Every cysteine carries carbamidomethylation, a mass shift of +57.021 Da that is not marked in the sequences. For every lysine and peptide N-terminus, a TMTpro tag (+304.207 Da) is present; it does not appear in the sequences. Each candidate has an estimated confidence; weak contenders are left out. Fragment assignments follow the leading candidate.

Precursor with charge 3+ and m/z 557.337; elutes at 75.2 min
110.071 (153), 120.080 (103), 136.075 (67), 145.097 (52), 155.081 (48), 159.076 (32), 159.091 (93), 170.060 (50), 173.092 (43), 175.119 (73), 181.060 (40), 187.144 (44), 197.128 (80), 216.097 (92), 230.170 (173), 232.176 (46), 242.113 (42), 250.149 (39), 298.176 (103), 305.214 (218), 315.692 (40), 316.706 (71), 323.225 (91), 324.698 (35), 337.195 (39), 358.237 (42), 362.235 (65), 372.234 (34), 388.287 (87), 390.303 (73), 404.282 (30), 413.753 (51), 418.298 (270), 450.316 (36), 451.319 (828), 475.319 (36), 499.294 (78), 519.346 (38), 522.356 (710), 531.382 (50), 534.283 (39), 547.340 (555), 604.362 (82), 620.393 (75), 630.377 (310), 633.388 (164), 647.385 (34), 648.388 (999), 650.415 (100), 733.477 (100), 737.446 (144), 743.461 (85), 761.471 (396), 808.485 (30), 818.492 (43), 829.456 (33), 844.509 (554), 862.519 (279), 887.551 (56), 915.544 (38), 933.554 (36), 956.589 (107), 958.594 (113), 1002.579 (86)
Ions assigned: {"internal TA-CO": 145.097, "internal TA-H2O": 155.081, "internal AS": 159.076, "internal TA": 173.092, "internal SQ": 216.097, "whole tag": 305.214, "a1": 390.303, "b1": 418.298, "y1": 451.319, "a2": 519.346, "y2": 522.356, "b2": 547.340, "a3": 620.393, "b3-H2O": 630.377, "y3-NH3": 633.388, "b3": 648.388, "y3": 650.415, "a4": 733.477, "y4": 737.446, "b4-H2O": 743.461, "b4": 761.471, "y5": 808.485, "b5-H2O": 844.509, "b5": 862.519, "b6-H2O": 915.544, "b6": 933.554, "b7-H2O": 1002.579}
Top hit: LETLTASQAK - 0.99
PTMs: only the fixed ones
Monoisotopic mass: 1668.9907 Da
Share of listed intensity explained: 73%
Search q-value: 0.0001
From protein: Acyl-CoA-binding domain-containing protein 5 (Acbd5, Q5XG73)
Organism: Mus musculus
Neutral mass: 1668.989 Da
Residues whose order the peaks leave open: none

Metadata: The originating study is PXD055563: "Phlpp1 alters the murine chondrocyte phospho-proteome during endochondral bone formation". The specimen is from Mus musculus. Sample conditions: material: chondrocytes; extract: total protein (unenriched); fraction: 12. The peptides come from proteins digested with trypsin. Instrument used: Orbitrap Fusion Lumos.